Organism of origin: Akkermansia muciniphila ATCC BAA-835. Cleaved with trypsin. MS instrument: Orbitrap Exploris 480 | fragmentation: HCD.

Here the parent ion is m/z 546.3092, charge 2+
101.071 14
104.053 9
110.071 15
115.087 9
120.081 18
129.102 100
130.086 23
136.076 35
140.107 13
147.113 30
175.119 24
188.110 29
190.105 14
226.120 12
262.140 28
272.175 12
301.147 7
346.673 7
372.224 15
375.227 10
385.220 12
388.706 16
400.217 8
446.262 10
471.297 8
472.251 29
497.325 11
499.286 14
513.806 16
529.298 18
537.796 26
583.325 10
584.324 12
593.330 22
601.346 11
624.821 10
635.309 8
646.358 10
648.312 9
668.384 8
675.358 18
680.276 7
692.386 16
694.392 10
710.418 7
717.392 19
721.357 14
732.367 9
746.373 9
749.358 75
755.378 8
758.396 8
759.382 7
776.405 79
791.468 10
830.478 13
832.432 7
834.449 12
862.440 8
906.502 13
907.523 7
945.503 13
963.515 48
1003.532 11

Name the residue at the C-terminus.
Lysine, K.

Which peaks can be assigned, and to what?
y1-H2O = 129.102, y9 = 963.515, y1 = 147.113, y2 = 262.140, prec-NH3^2+ = 537.796, y1-NH3 = 130.086, y5 = 593.330, b7 = 717.392, immonium F = 120.081, a4 = 372.224, b5 = 499.286, b9 = 945.503, b8 = 830.478, y8 = 906.502, y3 = 375.227, y4 = 446.262, b6 = 646.358, y7 = 791.468, b4 = 400.217, b3 = 301.147

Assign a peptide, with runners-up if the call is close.
KGDVVFALDK
Assignment confidence: high, 99%
Likely interfering peptide: RIDSYGGITERWGK, charge 3, m/z 546.62; its peaks: b3 = 385.220, b4 = 472.251, y5 = 675.358, b7 = 749.358, y6 = 776.405, b8 = 862.440, y9 = 1003.532